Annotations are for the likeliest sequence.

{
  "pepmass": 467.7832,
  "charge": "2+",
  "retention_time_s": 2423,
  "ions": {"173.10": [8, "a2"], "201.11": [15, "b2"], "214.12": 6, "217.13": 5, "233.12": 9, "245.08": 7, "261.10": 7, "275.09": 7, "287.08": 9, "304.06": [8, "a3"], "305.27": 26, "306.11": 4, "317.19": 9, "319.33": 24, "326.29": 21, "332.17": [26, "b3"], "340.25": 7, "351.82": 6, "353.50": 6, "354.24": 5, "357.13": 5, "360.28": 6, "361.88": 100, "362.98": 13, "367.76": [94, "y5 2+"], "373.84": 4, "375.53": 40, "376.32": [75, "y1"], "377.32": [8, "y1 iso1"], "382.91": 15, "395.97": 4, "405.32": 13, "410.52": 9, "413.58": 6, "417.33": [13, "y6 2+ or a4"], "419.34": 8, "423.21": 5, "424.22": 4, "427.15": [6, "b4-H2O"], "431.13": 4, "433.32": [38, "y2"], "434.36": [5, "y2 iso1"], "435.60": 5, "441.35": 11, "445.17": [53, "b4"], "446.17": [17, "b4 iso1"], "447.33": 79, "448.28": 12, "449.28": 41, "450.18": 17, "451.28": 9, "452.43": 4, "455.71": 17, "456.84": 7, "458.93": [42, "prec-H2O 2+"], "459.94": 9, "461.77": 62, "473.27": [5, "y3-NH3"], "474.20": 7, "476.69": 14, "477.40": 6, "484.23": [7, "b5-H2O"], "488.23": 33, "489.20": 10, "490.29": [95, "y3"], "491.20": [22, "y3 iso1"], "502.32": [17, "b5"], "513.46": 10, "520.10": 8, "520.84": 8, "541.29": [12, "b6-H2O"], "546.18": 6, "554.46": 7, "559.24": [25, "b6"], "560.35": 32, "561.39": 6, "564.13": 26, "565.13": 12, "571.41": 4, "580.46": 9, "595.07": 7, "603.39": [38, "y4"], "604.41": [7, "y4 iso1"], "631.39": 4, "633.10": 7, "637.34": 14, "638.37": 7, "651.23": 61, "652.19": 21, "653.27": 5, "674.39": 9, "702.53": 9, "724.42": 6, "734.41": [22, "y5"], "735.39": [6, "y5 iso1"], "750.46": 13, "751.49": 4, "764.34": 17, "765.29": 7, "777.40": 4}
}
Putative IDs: {"TVMIGGK(+229.16)": "very strong"}
PTMs: a TMT 6/10/11-plex tag on K7; Calculated monoisotopic mass: 933.5520 Da; Precursor mass error: -0.2 ppm; Share of listed intensity explained: 38%; Backbone bonds with an ion: 5 of 6; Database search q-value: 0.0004; Neutral mass: 933.552 Da; Stretches of unproven order: T1-V2

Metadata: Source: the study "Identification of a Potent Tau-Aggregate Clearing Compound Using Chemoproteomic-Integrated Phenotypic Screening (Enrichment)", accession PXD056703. The sample was prepared from Homo sapiens. Sample conditions: strain: SH-SY5Y; material: cell lysate; extract: streptavidin enrichment of probe-labelled proteins. The proteins were cleaved with trypsin. MS instrument: Orbitrap Fusion Lumos | fragmentation: CID. Fragment masses are of low resolution, good to about 0.5 m/z.